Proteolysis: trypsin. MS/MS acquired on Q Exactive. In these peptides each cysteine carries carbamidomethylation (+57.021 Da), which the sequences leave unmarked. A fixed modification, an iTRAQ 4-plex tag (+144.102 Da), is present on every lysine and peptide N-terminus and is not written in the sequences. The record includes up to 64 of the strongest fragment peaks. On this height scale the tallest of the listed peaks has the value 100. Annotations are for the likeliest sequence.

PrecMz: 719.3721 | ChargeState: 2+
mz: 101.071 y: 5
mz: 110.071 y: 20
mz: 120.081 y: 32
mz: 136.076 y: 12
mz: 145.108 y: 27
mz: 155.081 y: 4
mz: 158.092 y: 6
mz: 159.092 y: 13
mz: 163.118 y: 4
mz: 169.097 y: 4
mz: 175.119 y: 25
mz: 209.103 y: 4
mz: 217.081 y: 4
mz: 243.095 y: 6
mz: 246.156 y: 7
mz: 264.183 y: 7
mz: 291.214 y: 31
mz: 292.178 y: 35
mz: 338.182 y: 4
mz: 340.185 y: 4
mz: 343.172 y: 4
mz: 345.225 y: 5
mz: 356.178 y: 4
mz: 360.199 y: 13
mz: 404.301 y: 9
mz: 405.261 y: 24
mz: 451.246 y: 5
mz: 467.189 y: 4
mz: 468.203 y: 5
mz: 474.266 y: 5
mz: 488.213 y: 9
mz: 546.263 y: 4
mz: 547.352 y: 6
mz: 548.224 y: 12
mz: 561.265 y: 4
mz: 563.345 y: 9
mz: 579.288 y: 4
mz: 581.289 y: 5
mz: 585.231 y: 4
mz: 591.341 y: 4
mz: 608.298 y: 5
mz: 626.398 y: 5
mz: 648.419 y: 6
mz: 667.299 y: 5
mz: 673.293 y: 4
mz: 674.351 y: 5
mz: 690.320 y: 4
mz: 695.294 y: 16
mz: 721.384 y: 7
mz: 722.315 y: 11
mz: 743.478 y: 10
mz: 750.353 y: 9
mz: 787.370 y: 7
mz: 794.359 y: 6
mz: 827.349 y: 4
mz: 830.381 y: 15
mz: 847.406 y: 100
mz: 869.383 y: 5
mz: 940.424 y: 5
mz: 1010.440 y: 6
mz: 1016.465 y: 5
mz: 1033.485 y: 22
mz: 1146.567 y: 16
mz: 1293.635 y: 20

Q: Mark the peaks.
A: 175.12 = y1 | 246.16 = y2 | 360.20 = y3 | 546.26 = y5 | 750.35 = y7 | 847.41 = y8 | 1033.49 = y9 | 1146.57 = y10 | 292.18 = b1 | 405.26 = b2 | 591.34 = b3 | 158.09 = y1-17 | 343.17 = y3-17 | 830.38 = y8-17 | 1016.47 = y9-17 | 264.18 = a1 | 563.35 = a3 | 155.08 = PG internal | 488.21 = PGFGE internal | 120.08 = Imm-F | 159.09 = Imm-W | 145.11 = whole tag

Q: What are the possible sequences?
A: FLWPGFGENAR
Confidence: very high

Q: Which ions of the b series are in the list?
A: b1, b2 and b3.

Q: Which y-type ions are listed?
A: y1, y2, y3, y5, y7, y8, y9 and y10.

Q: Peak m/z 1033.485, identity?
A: The peak at m/z 1033.485 is assigned to y9, which represents the last 9 residues (WPGFGENAR), charge 1+.